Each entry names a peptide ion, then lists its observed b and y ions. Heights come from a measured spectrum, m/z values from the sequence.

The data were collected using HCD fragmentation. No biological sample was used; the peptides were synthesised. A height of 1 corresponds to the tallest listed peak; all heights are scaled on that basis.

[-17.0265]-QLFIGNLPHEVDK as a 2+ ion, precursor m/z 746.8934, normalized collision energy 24
147.113   0.09 y1+
262.140   0.29 y2+
361.208   0.14 y3+
372.192   0.35 b3+
476.248   0.02 y8++
485.276   0.32 b4+
490.251   0.13 y4+
504.759   0.24 y9++
542.297   0.14 b5+
561.301   0.33 y10++
627.310   0.07 y5+
634.835   0.23 y11++
656.340   0.18 b6+
724.362   1.00 y6+
769.424   0.45 b7+
837.446   0.19 y7+
951.489   0.13 y8+
1003.536   0.06 b9+
1008.511   0.86 y9+
1121.595   0.09 y10+
1132.579   0.09 b10+
1231.647   0.13 b11+
1346.674   0.09 b12+

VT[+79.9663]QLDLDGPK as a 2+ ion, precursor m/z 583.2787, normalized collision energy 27
147.113   0.08 y1+
244.166   0.08 y2+
281.090   0.19 b2+
301.187   0.57 y3+
416.214   0.09 y4+
443.237   0.15 y8++
522.232   0.04 b4+
529.298   0.23 y5+
644.325   0.78 y6+
757.409   1.00 y7+
885.468   0.69 y8+
1066.482   0.12 y9+

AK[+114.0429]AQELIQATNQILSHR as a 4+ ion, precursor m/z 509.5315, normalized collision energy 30
175.119   0.19 y1+
256.651   0.03 y4++
312.178   0.12 y2+
313.193   0.08 y5++
314.182   0.13 b2+
321.664   0.11 b5++
347.193   0.02 y9+++
378.206   0.07 b6++
385.219   0.07 b3+
399.210   0.53 y3+
434.243   0.15 y7++
434.748   0.08 b7++
484.767   0.28 y8++
512.294   0.86 y4+
513.278   0.32 b4+
520.286   0.68 y9++
584.315   0.81 y10++
584.820   0.52 b10++
625.378   0.34 y5+
640.857   0.64 y11++
642.321   0.97 b5+
697.399   0.08 y12++
753.437   0.18 y6+
755.405   1.00 b6+
761.920   0.03 y13++
762.412   0.03 b13++
867.480   0.18 y7+
868.489   0.24 b7+
968.527   0.23 y8+
996.547   0.02 b8+
1039.564   0.25 y9+
1167.623   0.03 y10+
1168.632   0.02 b10+

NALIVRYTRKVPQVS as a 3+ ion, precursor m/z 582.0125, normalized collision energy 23
106.050   0.19 y1+
186.087   0.81 b2+
205.118   0.52 y2+
299.171   0.48 b3+
412.255   0.10 b4+
430.230   0.38 y4+
544.322   0.10 b9++
657.904   0.67 b11++
666.891   0.14 y11++
706.430   0.05 b12++
723.433   0.38 y12++
770.460   1.00 b13++
779.975   0.62 y13++
819.994   0.19 b14++

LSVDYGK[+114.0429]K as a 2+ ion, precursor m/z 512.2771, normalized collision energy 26
147.113   0.04 y1+
201.123   0.49 b2+
389.251   0.05 y2+
412.219   0.23 y6++
415.219   0.13 b4+
446.272   0.30 y3+
455.735   0.14 y7++
609.336   0.50 y4+
724.362   1.00 y5+
823.431   0.82 y6+
877.441   0.03 b7+
910.463   0.73 y7+

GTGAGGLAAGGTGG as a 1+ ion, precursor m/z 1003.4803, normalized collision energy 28
216.098   0.05 b3+
234.108   0.07 y3+
287.135   0.14 b4+
291.130   0.05 y4+
344.156   0.07 b5+
348.151   0.20 y5+
401.178   0.20 b6+
419.188   0.41 y6+
490.226   1.00 y7+
514.262   0.23 b7+
585.299   0.77 b8+
603.310   0.20 y8+
656.336   0.75 b9+
660.331   0.20 y9+
713.358   0.34 b10+
717.353   0.34 y10+
770.379   0.27 b11+
788.390   0.09 y11+
845.411   0.32 y12+
871.427   0.39 b12+
928.448   0.14 b13+

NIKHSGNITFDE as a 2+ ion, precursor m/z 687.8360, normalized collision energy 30
148.060   0.71 y1+
228.134   0.20 b2+
263.087   1.00 y2+
376.196   0.14 b7++
410.156   0.33 y3+
432.738   0.18 b8++
483.262   0.56 b9++
511.203   0.20 y4+
556.796   0.21 b10++
580.320   0.08 b5+
614.309   0.83 b11++
637.342   0.21 b6+
751.385   0.21 b7+
795.352   0.19 y7+
864.469   0.51 b8+
965.516   0.34 b9+
1112.585   0.10 b10+
1147.538   0.18 y10+
1227.612   0.09 b11+

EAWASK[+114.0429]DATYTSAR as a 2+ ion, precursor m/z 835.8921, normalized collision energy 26
175.119   0.09 y1+
201.087   0.04 b2+
246.156   0.05 y2+
333.188   0.21 y3+
387.166   0.34 b3+
434.236   0.36 y4+
458.203   0.20 b4+
545.235   0.09 b5+
563.778   0.09 y9++
597.299   0.30 y5+
607.294   0.27 y10++
642.813   0.39 y11++
698.347   0.32 y6+
735.852   0.99 y12++
769.384   0.41 y7+
771.371   0.15 y13++
787.373   0.11 b6+
884.411   0.82 y8+
902.400   0.09 b7+
973.437   0.08 b8+
1074.485   0.09 b9+
1126.549   0.45 y9+
1213.581   1.00 y10+
1237.548   0.08 b10+
1284.618   0.68 y11+

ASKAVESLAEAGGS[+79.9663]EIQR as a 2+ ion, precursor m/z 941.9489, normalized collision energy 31
175.119   0.49 y1+
287.171   0.28 b3+
303.178   0.23 y2+
358.208   1.00 b4+
457.277   0.61 b5+
545.304   0.37 y4+
586.320   0.25 b6+
786.436   0.29 b8+
826.345   0.20 y7+
862.914   0.28 y16++
897.383   0.36 y8+
986.515   0.42 b10+
1057.552   0.37 b11+
1097.462   0.57 y10+
1297.578   0.45 y12+